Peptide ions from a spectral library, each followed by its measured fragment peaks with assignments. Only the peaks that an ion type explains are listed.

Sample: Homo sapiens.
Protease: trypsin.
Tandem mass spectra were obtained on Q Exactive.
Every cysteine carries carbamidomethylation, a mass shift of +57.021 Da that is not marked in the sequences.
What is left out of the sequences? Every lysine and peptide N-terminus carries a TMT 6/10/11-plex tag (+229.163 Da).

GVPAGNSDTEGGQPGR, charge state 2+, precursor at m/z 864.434
[
112.086   3% = immonium R-17
141.101   5% = internal-PA-28
155.081   4% = internal-PG
158.092   7% = y1-17
169.096   3% = internal-PA
175.119   13% = y1
215.112   4% = y2-17
230.170   100% = whole tag
259.196   19% = a1
287.191   92% = b1
312.166   30% = y3-17
329.192   19% = y3
340.159   6% = internal-PAGN
358.264   81% = a2
386.259   50% = b2
514.270   6% = y5
526.352   4% = a4
542.220   8% = internal-PAGNSD
554.347   6% = b4
571.294   29% = y6
611.368   3% = b5
700.334   3% = y7
725.408   5% = b6
801.383   31% = y8
916.406   3% = y9
927.471   9% = b8
1003.437   5% = y10
1100.453   3% = y11-17
1174.510   7% = y12
1245.542   7% = y13
1342.596   32% = y14
]
Conf.: 0.90

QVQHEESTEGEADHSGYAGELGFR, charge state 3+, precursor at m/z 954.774
[
110.071   80% = immonium H
120.080   9% = immonium F
136.075   9% = immonium Y
158.092   15% = y1-17
175.118   34% = y1
225.097   11% = internal-HS
230.170   100% = whole tag
267.108   9% = internal-HE
330.234   12% = a1
358.228   45% = b1
361.711   8% = b4^2
362.181   9% = y3-17
426.232   14% = b5^2
429.301   9% = a2
457.297   19% = b2
490.753   7% = b6^2
492.293   15% = y4
525.263   10% = b7-18^2
585.353   48% = b3
678.357   15% = y6
694.418   12% = a4
722.415   12% = b4
749.394   17% = y7
835.372   15% = b13^2
851.456   18% = b5
969.476   37% = y9
980.492   8% = b6
1056.503   38% = y10
1193.571   17% = y11
1379.638   13% = y13
]
Conf.: 0.99

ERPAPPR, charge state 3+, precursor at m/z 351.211
[
112.087   16% = immonium R-17
141.102   12% = internal-PA-28
157.108   7% = y1-18
158.092   16% = y1-17
169.097   11% = internal-PA
175.119   100% = y1
185.116   5% = y3^2
195.113   6% = internal-PP
230.170   49% = whole tag
249.646   5% = b2-17^2
255.145   39% = y2-17
258.160   14% = b2^2
266.149   5% = internal-PAP
272.171   38% = y2
306.687   14% = b3^2
342.205   32% = b4^2
369.224   71% = y3
440.261   21% = y4
498.286   92% = b2-17
537.313   44% = y5
595.341   8% = b3-17
666.375   8% = b4-17
]
Conf.: 0.98

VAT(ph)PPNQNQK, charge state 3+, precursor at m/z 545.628
[
212.103   4% = internal-PN
230.170   86% = whole tag
301.243   17% = a1
309.155   4% = internal-PPN
329.238   43% = b1
372.280   7% = a2
373.724   4% = y4^2
376.275   34% = y1
400.275   30% = b2
483.312   100% = b3-98
486.324   3% = y2-18
487.307   11% = y2-17
504.334   17% = y2
580.365   8% = b4-98
601.351   4% = y3-17
618.377   16% = y3
729.409   9% = y4-17
746.434   5% = y4
791.458   4% = b6-98
843.452   3% = y5-17
860.474   3% = y5
]
Conf.: 0.99